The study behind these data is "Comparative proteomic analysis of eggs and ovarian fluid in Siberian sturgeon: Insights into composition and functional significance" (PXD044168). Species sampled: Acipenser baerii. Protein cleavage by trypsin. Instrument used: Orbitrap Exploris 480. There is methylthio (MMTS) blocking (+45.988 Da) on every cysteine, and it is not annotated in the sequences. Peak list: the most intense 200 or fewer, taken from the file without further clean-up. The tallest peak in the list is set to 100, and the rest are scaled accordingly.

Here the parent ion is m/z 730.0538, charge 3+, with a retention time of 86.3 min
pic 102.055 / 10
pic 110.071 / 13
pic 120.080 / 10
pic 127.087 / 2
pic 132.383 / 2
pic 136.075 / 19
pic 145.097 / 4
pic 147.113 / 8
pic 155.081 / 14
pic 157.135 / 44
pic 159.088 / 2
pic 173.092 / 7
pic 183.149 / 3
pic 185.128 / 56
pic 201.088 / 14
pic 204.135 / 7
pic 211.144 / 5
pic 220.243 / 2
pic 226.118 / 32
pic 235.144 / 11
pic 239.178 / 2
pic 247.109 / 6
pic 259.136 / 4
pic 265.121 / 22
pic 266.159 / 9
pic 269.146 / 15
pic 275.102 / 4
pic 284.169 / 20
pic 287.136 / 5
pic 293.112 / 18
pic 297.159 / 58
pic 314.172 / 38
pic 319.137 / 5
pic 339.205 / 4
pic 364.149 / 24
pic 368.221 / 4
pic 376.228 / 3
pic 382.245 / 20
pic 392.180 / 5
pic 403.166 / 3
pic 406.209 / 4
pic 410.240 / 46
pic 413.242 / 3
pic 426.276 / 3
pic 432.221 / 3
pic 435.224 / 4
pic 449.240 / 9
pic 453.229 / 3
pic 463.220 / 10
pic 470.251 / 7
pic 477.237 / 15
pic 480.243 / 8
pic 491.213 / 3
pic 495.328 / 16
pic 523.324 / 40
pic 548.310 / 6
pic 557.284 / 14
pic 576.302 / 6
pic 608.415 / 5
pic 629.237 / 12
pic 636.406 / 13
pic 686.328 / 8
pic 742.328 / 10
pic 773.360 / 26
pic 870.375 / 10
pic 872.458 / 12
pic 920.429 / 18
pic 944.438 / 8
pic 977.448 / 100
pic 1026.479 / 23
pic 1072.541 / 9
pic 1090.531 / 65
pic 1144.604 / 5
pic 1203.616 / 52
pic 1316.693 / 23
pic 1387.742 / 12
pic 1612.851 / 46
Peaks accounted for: 102.055 -> Imm-E, 110.071 -> Imm-H, 120.080 -> Imm-F, 127.087 -> int(PG-CO), 136.075 -> Imm-Y, 147.113 -> y1, 155.081 -> int(PG), 157.135 -> a2, 173.092 -> int(AE-CO), 185.128 -> b2, 201.088 -> int(AE), 226.118 -> int(PGA), 265.121 -> int(EY-CO), 266.159 -> y2-H2O, 275.102 -> int(EY-H2O), 284.169 -> y2, 293.112 -> int(EY), 297.159 -> int(PGAA), 314.172 -> b3, 364.149 -> int(AEY), 392.180 -> int(EYV), 410.240 -> int(PGAAL), 449.240 -> a4, 453.229 -> y3-NH3, 463.220 -> int(AEYV), 470.251 -> y3, 477.237 -> b4, 523.324 -> int(PGAALL), 548.310 -> a5, 557.284 -> y4, 576.302 -> b5, 686.328 -> y5, 773.360 -> y6, 872.458 -> b9, 920.429 -> y7, 977.448 -> y8, 1090.531 -> y9, 1203.616 -> y10, 1316.693 -> y11, 1387.742 -> y12, 1612.851 -> y15
First choice: LAEYVPGAALLLGFSESWHK
ID confidence: confident
Other candidates: none close
Modifications: none | Precursor error: +1.4 ppm | Share of listed intensity explained: 79%